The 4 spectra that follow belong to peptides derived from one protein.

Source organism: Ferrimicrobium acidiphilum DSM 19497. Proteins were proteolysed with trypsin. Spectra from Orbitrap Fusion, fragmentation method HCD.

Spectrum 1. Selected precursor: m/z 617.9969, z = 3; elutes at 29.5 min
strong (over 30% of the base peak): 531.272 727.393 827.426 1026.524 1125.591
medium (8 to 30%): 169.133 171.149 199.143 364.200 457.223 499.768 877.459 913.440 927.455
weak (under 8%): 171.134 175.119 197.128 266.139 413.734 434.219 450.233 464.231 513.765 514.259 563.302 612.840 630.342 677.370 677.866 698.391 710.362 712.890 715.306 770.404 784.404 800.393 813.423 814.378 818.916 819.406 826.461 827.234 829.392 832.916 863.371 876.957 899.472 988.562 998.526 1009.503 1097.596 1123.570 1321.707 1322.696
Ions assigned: y1 at 175.119; y3 at 434.219; y4 at 531.272; y4^2+ at 266.139; y5 at 630.342; y6 at 727.393; y6^2+ at 364.200; y7 at 826.461; y7^2+ at 413.734; y11^2+ at 677.370; y12^2+ at 712.890; y13^2+ at 770.404; y14^2+ at 827.426; y15^2+ at 876.957; b2 at 199.143; b8 at 913.440; b8^2+ at 457.223; b9 at 1026.524; b9^2+ at 513.765; b10 at 1125.591; b10^2+ at 563.302; b12 at 1321.707; y6-NH3 at 710.362; y14-NH3^2+ at 818.916; b9-NH3 at 1009.503; a2 at 171.149; a9 at 998.526; a10 at 1097.596; int VP-CO at 169.133; int VP at 197.128; y11^2+ isotope at 677.866; y15^2+ isotope at 877.459
Leading candidate: VVNDAERELVPVPMQR
Estimated probability: 99%
Not ruled out: none in contention

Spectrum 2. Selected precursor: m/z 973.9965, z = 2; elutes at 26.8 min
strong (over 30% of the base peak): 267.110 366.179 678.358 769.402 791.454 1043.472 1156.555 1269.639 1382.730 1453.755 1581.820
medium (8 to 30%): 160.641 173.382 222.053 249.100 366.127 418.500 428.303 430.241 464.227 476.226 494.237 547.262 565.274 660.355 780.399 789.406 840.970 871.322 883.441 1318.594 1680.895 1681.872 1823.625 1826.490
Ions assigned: y4 at 430.241; y7 at 769.402; y8 at 883.441; y9 at 1043.472; y10 at 1156.555; y11 at 1269.639; y12 at 1382.730; y13 at 1453.755; y14 at 1581.820; y15 at 1680.895; b2 at 267.110; b3 at 366.179; b4 at 494.237; b5 at 565.274; b6 at 678.358; b2-H2O at 249.100; b4-H2O at 476.226; b5-H2O at 547.262; b6-H2O at 660.355
Leading candidate: EHVQAIILC[Carbamidomethyl]NPQNPTGR
Estimated probability: 99%
Not ruled out: none in contention

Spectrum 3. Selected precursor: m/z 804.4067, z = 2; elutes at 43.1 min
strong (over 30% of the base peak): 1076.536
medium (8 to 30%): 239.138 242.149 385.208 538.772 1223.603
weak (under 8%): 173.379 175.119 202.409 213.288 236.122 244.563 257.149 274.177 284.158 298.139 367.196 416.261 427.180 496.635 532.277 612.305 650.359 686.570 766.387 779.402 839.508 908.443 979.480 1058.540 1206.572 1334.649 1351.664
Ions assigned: y1 at 175.119; y4 at 416.261; y6 at 650.359; y7 at 779.402; y8 at 908.443; y9 at 979.480; y10 at 1076.536; y10^2+ at 538.772; y11 at 1223.603; y11^2+ at 612.305; y12 at 1351.664; b2 at 257.149; b3 at 385.208; b4 at 532.277; y11-NH3 at 1206.572; b2-H2O at 239.138; b3-H2O at 367.196; int LQ at 242.149; int PAE at 298.139; int PAEE at 427.180
Leading candidate: [Acetyl]-TLQFPAEESFAAVR
Estimated probability: 99%
Not ruled out: none in contention

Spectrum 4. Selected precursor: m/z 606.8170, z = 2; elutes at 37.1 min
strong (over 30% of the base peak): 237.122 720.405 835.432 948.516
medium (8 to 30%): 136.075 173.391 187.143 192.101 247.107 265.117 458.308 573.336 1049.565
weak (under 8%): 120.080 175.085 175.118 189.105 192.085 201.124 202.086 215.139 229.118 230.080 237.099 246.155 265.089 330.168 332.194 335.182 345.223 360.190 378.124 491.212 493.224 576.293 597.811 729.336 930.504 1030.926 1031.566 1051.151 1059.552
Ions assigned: y1 at 175.118; y2 at 246.155; y3 at 345.223; y4 at 458.308; y5 at 573.336; y6 at 720.405; y7 at 835.432; y8 at 948.516; y9 at 1049.565; b2 at 265.117; b4 at 493.224; y8-H2O at 930.504; y9-H2O at 1031.566; b2-H2O at 247.107; b3-H2O at 360.190; a2 at 237.122; parent-H2O^2+ at 597.811; int TI-CO at 187.143; int ID-CO at 201.124; int TI at 215.139; int ID at 229.118; int TID at 330.168; int IDFD at 491.212; imm(F) at 120.080; imm(Y) at 136.075
Leading candidate: YTIDFDLVAR
Estimated probability: 99%
Not ruled out: none in contention

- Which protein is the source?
  cysteine-S-conjugate beta-lyase (patB, A0A0D8FX10).

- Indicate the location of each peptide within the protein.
  TLQFPAEESFAAVR (2-15), VVNDAERELVPVPMQR (127-142), YTIDFDLVAR (147-156), EHVQAIILCNPQNPTGR (161-177).

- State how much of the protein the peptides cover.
  57 of 389 residues, which is 15%.